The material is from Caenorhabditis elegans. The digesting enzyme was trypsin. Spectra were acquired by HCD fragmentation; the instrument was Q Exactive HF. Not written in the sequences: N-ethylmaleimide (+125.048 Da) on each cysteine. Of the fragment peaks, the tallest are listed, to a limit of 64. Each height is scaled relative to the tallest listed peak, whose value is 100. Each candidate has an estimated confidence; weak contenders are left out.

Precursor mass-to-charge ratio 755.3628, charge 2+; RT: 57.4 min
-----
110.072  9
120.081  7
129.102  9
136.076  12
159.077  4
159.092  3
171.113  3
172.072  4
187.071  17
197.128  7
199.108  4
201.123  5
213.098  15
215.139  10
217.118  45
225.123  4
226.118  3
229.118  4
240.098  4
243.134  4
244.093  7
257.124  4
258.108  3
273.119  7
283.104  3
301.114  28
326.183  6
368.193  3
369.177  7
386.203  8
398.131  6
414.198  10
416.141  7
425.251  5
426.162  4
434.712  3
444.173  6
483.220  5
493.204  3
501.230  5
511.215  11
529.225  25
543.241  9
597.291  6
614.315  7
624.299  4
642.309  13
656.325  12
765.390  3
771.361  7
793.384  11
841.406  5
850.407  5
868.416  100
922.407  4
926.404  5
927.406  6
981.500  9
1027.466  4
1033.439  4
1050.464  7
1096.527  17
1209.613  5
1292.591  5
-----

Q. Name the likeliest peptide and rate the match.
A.
1. GGGEIDIPSSGDVIHG (99%)

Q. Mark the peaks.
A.
immonium H: 110.072
internal GE-CO: 159.077
b3: 172.072
internal GE: 187.071
internal ID-CO: 201.123
y2: 213.098
internal EI-CO: 215.139
internal EI-H2O: 225.123
internal ID: 229.118
internal EI: 243.134
internal GGE: 244.093
a4: 273.119
b4-H2O: 283.104
b4: 301.114
y3: 326.183
a5: 386.203
b5: 414.198
y4: 425.251
y9 2+: 434.712
internal PSSGD: 444.173
a6: 501.230
b6-H2O: 511.215
b6: 529.225
internal PSSGDV: 543.241
a7: 614.315
b7-H2O: 624.299
b7: 642.309
y8: 771.361
y9-H2O: 850.407
y9: 868.416
y10: 981.500
y11: 1096.527
y12: 1209.613

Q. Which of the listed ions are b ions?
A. b3, b4, b5, b6 and b7.

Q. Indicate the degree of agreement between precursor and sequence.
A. The deviation from the calculated m/z of 755.3626 is +0.2 ppm.